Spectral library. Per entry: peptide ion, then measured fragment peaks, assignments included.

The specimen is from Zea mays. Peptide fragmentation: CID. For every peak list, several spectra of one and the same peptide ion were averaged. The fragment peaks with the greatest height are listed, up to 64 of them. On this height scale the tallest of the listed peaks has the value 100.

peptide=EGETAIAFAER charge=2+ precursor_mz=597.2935
BEGIN PEAKS
1. 270.103 Th, 4
2. 276.161 Th, 2
3. 287.131 Th, 2 = y2-NH3
4. 288.113 Th, 5 = a3
5. 298.097 Th, 5 = b3-H2O
6. 313.182 Th, 5
7. 316.107 Th, 5 = b3
8. 333.174 Th, 7
9. 344.137 Th, 3
10. 355.226 Th, 1
11. 359.150 Th, 3 = internal GETA
12. 363.121 Th, 6
13. 375.191 Th, 9 = y3
14. 381.131 Th, 9
15. 382.203 Th, 3
16. 399.142 Th, 13 = b4-H2O
17. 400.151 Th, 5 = b4-H2O M+1
18. 424.174 Th, 5
19. 427.224 Th, 12
20. 443.216 Th, 5
21. 444.204 Th, 5
22. 452.169 Th, 16
23. 454.227 Th, 2
24. 461.198 Th, 10
25. 461.228 Th, 16
26. 470.180 Th, 15 = b5-H2O
27. 488.190 Th, 10 = b5
28. 488.239 Th, 5
29. 512.314 Th, 4
30. 522.258 Th, 29 = y4
31. 522.292 Th, 4
32. 540.306 Th, 6
33. 574.308 Th, 32
34. 583.263 Th, 10 = b6-H2O
35. 587.794 Th, 7
36. 588.286 Th, 5 = precursor-H2O^2
37. 593.295 Th, 100 = y5
38. 602.269 Th, 5
39. 621.366 Th, 3
40. 654.297 Th, 4 = b7-H2O
41. 656.325 Th, 77
42. 687.394 Th, 25
43. 706.377 Th, 77 = y6
44. 750.478 Th, 5
45. 751.405 Th, 9
46. 752.483 Th, 4
47. 769.410 Th, 9
48. 777.416 Th, 54 = y7
49. 822.441 Th, 7
50. 850.453 Th, 12
51. 878.460 Th, 43 = y8
52. 883.451 Th, 19
53. 923.485 Th, 5
54. 965.478 Th, 32
55. 980.504 Th, 7
56. 982.391 Th, 5
57. 990.431 Th, 2
58. 996.541 Th, 12
59. 997.523 Th, 3
60. 1007.505 Th, 6 = y9
61. 1064.530 Th, 10 = y10
62. 1078.514 Th, 2
63. 1095.545 Th, 14
END PEAKS
Est. probability: 99%

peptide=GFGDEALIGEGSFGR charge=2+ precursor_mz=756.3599
BEGIN PEAKS
1. 373.130 Th, 5 = internal GDEA
2. 377.139 Th, 6 = b4
3. 387.182 Th, 6
4. 400.223 Th, 6
5. 401.123 Th, 8
6. 419.134 Th, 8
7. 466.234 Th, 5 = y4
8. 486.214 Th, 7
9. 488.171 Th, 4 = b5-H2O
10. 490.215 Th, 4
11. 500.191 Th, 9
12. 506.181 Th, 7 = b5
13. 523.254 Th, 17 = y5
14. 543.236 Th, 5
15. 547.291 Th, 6
16. 549.222 Th, 7 = a6
17. 559.206 Th, 8 = b6-H2O
18. 574.274 Th, 25
19. 577.217 Th, 14 = b6
20. 577.803 Th, 14
21. 589.240 Th, 6
22. 630.278 Th, 10
23. 644.294 Th, 4
24. 645.281 Th, 7
25. 652.295 Th, 14 = y6
26. 654.301 Th, 6 = y13^2
27. 662.305 Th, 14 = a7
28. 672.288 Th, 10 = b7-H2O
29. 675.347 Th, 11
30. 690.299 Th, 31 = b7
31. 709.316 Th, 100 = y7
32. 725.351 Th, 7
33. 736.307 Th, 5
34. 743.361 Th, 11
35. 744.382 Th, 10
36. 747.343 Th, 10 = precursor-H2O^2
37. 771.397 Th, 21
38. 774.415 Th, 12
39. 775.400 Th, 15
40. 803.382 Th, 22 = b8
41. 822.399 Th, 61 = y8
42. 921.481 Th, 12
43. 922.484 Th, 14
44. 935.482 Th, 32 = y9
45. 940.497 Th, 17
46. 992.517 Th, 15
47. 993.520 Th, 20
48. 1006.518 Th, 18 = y10
49. 1091.587 Th, 5
50. 1126.573 Th, 6
51. 1135.563 Th, 6 = y11
52. 1154.603 Th, 10
53. 1307.611 Th, 5 = y13
END PEAKS
Est. probability: 99%